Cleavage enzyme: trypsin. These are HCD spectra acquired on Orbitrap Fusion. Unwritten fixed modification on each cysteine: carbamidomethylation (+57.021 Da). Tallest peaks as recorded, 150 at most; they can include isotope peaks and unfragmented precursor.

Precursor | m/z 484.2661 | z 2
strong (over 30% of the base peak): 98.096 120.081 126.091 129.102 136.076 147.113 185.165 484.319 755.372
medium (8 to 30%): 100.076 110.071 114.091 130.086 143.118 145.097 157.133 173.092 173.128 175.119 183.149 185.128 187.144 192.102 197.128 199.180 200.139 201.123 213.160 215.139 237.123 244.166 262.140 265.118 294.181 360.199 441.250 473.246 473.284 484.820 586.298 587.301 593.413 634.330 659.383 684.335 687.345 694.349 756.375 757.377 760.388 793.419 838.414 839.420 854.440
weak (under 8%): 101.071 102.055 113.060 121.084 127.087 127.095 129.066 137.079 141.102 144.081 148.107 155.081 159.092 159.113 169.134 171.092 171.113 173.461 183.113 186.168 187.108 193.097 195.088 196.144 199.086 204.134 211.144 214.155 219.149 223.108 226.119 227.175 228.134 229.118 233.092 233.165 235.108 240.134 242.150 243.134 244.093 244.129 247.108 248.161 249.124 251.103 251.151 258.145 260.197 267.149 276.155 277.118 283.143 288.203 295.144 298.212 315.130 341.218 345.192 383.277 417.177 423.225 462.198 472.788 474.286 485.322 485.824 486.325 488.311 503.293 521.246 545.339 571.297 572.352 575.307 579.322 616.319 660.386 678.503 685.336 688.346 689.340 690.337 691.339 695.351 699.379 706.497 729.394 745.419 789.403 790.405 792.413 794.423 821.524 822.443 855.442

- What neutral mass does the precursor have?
  966.518 Da, found by subtracting 1.00728 from the m/z and multiplying the difference by 2.

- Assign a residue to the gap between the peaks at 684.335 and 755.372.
  The spacing of 71.037 matches alanine (A), whose residue mass is 71.037.

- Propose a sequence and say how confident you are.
  IVAGGEFFK (confidence 99%)

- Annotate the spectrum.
  185.165 (a2), 755.372 (y7), 120.081 (imm F), 129.102 (y1-H2O), 147.113 (y1), 756.375 (y7 isotope), 130.086 (y1-NH3), 213.160 (b2), 294.181 (y2), 684.335 (y6), 854.440 (y8), 757.377 (y7 2nd isotope), 441.250 (y3), 186.168 (a2 isotope), 855.442 (y8 isotope), 102.055 (imm E), 685.336 (y6 isotope), 228.134 (int. VAG), 121.084 (imm F isotope), 315.130 (int. AGGE), 341.218 (b4), 244.093 (int. GGE)

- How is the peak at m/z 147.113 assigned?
  The peak at m/z 147.113 is assigned to y1, which represents the last residue (K), charge 1+.

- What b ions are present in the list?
  b2 and b4.

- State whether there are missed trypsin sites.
  Missed sites: 0.

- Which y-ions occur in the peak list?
  y1, y2, y3, y6, y7 and y8.